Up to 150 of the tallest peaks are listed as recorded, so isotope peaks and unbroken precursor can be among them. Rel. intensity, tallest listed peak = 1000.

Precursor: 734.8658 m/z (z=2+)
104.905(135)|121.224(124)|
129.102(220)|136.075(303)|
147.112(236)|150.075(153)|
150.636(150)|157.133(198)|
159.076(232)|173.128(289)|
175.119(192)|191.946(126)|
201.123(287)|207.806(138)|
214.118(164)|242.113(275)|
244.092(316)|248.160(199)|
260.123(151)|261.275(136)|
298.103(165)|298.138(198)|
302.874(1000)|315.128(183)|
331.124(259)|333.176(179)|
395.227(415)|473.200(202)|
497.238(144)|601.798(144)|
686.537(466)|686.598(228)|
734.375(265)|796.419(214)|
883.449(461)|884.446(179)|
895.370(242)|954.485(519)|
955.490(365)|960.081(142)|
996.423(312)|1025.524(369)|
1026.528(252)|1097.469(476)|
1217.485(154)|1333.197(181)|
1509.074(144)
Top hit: LSDQAASTNSVFTK
How sure: confident
Modified residues: none
Elemental formula: C62H101N17O24
Monoisotopic mass: 1467.7205 Da
Mass error: -2.4 ppm
Bond coverage: 8 of 13
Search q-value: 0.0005
Peaks accounted for: 147.11 -> y1; 248.16 -> y2; 395.23 -> y3; 796.42 -> y7; 883.45 -> y8; 954.49 -> y9; 1025.52 -> y10; 201.12 -> b2; 129.10 -> y1-H2O; 298.14 -> b3-H2O; 497.24 -> b5-H2O; 173.13 -> a2; 242.11 -> int. AST-H2O; 260.12 -> int. AST; 315.13 -> int. DQA; 331.12 -> int. SDQ; 884.45 -> y8 M+1; 955.49 -> y9 M+1; 1026.53 -> y10 M+1

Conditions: The origin of the sample is Mus musculus. The peptides result from digestion with trypsin. Precursors were fragmented using HCD; instrument: Q Exactive.